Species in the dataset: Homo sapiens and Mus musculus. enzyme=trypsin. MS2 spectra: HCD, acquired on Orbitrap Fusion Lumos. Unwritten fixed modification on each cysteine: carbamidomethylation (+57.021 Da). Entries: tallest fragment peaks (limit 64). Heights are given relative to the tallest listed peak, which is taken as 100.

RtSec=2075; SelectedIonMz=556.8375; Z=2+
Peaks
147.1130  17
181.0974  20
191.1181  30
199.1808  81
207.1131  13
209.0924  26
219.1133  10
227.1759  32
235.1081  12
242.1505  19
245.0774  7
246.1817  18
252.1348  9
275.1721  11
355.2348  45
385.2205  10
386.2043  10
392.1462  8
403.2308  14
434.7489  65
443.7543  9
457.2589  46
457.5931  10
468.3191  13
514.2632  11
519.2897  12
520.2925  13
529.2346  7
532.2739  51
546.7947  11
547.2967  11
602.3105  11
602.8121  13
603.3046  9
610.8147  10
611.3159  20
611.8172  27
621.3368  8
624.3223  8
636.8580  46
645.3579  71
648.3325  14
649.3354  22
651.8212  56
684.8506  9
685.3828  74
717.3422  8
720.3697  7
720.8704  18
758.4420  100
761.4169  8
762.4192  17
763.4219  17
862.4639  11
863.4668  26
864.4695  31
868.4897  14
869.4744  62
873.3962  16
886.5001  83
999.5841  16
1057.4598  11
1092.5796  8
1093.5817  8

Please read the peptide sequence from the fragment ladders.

The uncharged mass of the precursor at m/z 556.8375 (2+) is 1111.660 Da.

For the y series, read from the C-terminus and start from water plus a proton (19.018):
y1 147.1130: +128.0952 = K
y2 275.1721: +128.0591 = Q
y3 403.2308: +128.0587 = Q
y4 532.2739: +129.0431 = E
y5 645.3579: +113.0840 = L/I
y6 758.4420: +113.0841 = L/I
y7 886.5001: +128.0581 = Q
y8 999.5841: +113.0840 = L/I
From the last y ion to the intact peptide (MH+): 113.08 = L/I

The b series is read from the N-terminus and starts from a proton (1.007):
b2 227.1759: +226.1686 = a mass that would fit L/I + L/I
b3 355.2348: +128.0589 = Q
b4 468.3191: +113.0843 = L/I

Calculated mass 1111.660 Da; matched peptide LLQLIEQQK. Caveat: nothing in these steps tells L from I.

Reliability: almost certain, 99%
Ions assigned: y6 = 758.4420, y7 = 886.5001, a2 = 199.1808, y5 = 645.3579, y7-H2O++ = 434.7489, y7-NH3 = 869.4744, y4 = 532.2739, b3 = 355.2348, b2 = 227.1759, internal LQ = 242.1505, y1 = 147.1130, y8 = 999.5841, y7-H2O = 868.4897, y3 = 403.2308, b4 = 468.3191, y2 = 275.1721, y4-H2O = 514.2632, y3-NH3 = 386.2043, y3-H2O = 385.2205, y7++ = 443.7543
Probably mixed in: EPAFEDITLESERK (3+, m/z 555.28): y4 = 519.2897, y5 = 648.3325, y6 = 761.4169, y7 = 862.4639